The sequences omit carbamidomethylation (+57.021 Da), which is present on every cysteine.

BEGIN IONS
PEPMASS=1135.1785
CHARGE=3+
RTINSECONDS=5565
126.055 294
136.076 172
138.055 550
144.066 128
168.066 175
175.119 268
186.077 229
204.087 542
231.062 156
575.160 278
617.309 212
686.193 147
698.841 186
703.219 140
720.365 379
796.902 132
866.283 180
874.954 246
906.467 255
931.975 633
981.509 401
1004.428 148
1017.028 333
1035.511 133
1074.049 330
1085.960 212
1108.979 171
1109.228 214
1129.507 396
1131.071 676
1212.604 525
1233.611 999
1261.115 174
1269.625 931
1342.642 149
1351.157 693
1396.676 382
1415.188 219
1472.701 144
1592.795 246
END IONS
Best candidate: DDDNDQYNYNNAVNRPVYPTESVSSGSVQR [99%]
Modified residues: none
Chemical formula: C141H211N43O56
Calculated mass: 3402.4985 Da
Precursor mass error: +4.5 ppm
Bonds covered: 19 of 29
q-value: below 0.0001
Source protein: Paralytic peptide (BmPP, Q95YI2)
Organism: Bombyx mori
Interpreted peaks:
m/z 136.076: immonium Y
m/z 175.119: y_1
m/z 231.062: b_2
m/z 575.160: b_5
m/z 617.309: y_12^2
m/z 686.193: b_6-NH3
m/z 698.841: y_13^2
m/z 703.219: b_6
m/z 720.365: y_7
m/z 796.902: y_15^2
m/z 866.283: b_7
m/z 874.954: y_16^2
m/z 906.467: y_9
m/z 931.975: y_17^2
m/z 981.509: y_18^2
m/z 1004.428: b_17^2
m/z 1017.028: y_19^2
m/z 1035.511: y_10
m/z 1074.049: y_20^2
m/z 1085.960: b_18^2
m/z 1129.507: prec-NH3^3
m/z 1131.071: y_21^2
m/z 1212.604: y_22^2
m/z 1233.611: y_12
m/z 1261.115: y_23-NH3^2
m/z 1269.625: y_23^2
m/z 1342.642: y_24-NH3^2
m/z 1351.157: y_24^2
m/z 1396.676: y_13
m/z 1415.188: y_25^2
m/z 1472.701: y_26^2
m/z 1592.795: y_15

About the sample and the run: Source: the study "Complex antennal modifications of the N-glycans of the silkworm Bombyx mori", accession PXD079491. Organism: Bombyx mori. Experimental condition: extract: HILIC glycopeptide enrichment, trypsin in-solution digest. Digestion: trypsin. The peptide ions were fragmented by HCD; the mass spectrometer was Q Exactive HF.